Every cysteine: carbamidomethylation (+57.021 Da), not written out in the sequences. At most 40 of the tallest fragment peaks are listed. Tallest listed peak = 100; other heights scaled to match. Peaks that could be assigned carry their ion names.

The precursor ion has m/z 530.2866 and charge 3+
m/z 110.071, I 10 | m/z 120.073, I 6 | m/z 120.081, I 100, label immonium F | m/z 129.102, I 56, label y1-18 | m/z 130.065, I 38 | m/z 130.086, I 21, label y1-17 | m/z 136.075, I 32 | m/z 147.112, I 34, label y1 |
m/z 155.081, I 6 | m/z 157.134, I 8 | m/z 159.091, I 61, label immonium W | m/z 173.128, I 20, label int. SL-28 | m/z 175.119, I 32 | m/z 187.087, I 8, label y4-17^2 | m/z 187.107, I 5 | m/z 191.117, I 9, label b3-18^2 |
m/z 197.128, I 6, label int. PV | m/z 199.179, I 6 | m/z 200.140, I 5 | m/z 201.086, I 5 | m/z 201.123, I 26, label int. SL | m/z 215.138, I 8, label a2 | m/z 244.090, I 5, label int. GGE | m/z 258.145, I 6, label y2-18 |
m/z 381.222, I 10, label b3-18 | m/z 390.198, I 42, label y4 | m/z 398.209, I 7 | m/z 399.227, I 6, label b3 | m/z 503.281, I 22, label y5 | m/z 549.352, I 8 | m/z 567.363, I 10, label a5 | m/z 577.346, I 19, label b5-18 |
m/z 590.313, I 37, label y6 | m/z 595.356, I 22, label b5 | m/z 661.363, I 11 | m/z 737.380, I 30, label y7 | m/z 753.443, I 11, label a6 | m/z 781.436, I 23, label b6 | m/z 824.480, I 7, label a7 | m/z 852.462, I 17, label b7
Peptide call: EIRPVWAFSLGGEK 99%
Modifications: none; Formula: C74H113N19O20; Calculated monoisotopic mass: 1587.8409 Da; Matched intensity: 77%; Cleavages seen: 8 of 13; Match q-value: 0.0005; Measured neutral mass: 1587.838 Da

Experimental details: Cleavage enzyme: trypsin. Measurements were performed with Q Exactive as the instrument.